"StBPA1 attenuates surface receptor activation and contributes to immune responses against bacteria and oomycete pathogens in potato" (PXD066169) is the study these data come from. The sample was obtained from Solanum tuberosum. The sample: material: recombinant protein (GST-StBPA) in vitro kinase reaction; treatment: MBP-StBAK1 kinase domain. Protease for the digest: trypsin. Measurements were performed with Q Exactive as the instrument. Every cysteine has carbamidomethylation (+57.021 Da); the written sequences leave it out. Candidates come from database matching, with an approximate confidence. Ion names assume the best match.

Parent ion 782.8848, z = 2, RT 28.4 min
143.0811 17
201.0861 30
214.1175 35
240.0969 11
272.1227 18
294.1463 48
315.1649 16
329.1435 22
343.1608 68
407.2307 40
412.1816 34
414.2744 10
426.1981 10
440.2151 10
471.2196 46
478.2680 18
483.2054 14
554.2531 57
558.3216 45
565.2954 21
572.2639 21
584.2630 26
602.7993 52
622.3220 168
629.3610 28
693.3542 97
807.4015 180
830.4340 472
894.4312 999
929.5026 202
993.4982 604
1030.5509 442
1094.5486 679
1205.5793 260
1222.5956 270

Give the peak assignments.
294.1463,y_2 +M[Oxidation]K
407.2307,y_3 +I
478.2680,y_4 +A
565.2954,y_5 +S
622.3220,y_6 +G
693.3542,y_7 +A
807.4015,y_8 +N
894.4312,y_9 +S
993.4982,y_10 +V
1094.5486,y_11 +T
1222.5956,y_12 +Q
143.0811,b_2 +AA
214.1175,b_3 +A
343.1608,b_4 +E
471.2196,b_5 +Q
572.2639,b_6 +T
558.3216,y_6-CH4SO
629.3610,y_7-CH4SO
830.4340,y_9-CH4SO
929.5026,y_10-CH4SO
1030.5509,y_11-CH4SO
1205.5793,y_12-NH3
602.7993,y_12-H2O²⁺
554.2531,b_6-H2O
315.1649,a_4
201.0861,internal-AE
272.1227,internal-AAE
329.1435,internal-AEQ

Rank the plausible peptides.
AAAEQTVSNAGSAIM[Oxidation]K [near certain]

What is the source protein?
RRM domain-containing protein (KY290_030264, A0ABQ7UN42), residues 188 to 203; number of other genes with the same peptide: 1.